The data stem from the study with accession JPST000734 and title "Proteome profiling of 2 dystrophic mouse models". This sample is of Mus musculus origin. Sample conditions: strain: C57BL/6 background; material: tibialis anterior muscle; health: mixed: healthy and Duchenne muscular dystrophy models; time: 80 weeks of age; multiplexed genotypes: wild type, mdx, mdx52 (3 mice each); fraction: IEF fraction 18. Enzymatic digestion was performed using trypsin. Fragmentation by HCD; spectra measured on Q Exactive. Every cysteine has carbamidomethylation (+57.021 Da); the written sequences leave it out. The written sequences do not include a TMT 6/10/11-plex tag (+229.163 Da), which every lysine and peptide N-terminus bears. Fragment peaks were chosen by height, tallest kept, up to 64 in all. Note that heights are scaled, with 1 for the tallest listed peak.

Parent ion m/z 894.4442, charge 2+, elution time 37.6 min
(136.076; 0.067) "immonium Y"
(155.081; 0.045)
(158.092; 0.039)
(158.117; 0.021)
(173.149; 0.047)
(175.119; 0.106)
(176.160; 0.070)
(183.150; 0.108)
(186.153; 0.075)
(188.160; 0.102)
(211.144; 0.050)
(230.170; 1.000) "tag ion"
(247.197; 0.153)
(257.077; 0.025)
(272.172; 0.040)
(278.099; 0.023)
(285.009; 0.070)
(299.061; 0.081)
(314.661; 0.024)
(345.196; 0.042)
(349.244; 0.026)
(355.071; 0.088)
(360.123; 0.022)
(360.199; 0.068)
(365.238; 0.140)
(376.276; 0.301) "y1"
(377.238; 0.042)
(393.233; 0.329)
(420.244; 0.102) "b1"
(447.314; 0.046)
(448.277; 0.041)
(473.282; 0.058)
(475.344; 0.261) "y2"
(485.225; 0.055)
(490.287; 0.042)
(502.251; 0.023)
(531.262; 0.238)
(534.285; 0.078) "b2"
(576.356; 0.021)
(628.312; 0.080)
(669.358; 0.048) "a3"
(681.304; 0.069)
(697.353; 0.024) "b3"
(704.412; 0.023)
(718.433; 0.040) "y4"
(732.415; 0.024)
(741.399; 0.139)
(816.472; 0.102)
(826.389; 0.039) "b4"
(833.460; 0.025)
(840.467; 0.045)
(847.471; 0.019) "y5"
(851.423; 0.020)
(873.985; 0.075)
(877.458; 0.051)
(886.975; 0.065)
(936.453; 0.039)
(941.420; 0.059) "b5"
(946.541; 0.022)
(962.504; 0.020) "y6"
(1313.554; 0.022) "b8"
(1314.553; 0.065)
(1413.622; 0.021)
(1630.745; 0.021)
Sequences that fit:
* W[+3.9949]NYEDEQDVK: probable
Precursor mass error: -2.3 ppm | Intensity explained: 39% | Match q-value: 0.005 | Species: Mus musculus | Residues whose order the peaks leave open: Q7-D8